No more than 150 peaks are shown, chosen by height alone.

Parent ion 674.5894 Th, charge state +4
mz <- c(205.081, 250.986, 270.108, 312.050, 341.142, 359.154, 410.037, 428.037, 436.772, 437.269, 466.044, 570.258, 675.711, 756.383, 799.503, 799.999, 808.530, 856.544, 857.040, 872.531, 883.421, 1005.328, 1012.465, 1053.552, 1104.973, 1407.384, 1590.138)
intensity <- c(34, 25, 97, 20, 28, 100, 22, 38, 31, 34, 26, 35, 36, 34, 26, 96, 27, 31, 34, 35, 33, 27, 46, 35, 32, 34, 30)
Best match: MVMHALAEELAGPVHALSIHASAPGDA (0.60)
Observed mass: 2694.328 Da
Fragment annotation: 205.081 y2, 270.108 int. PGD, 341.142 y4-H2O, 359.154 y4, 570.258 b5, 883.421 b8, 1012.465 b9

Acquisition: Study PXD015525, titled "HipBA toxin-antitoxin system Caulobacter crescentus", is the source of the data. Sample source (organism): Caulobacter vibrioides NA1000. Protein cleavage by trypsin. Mass spectrometer: Q Exactive. Fragmentation method: HCD.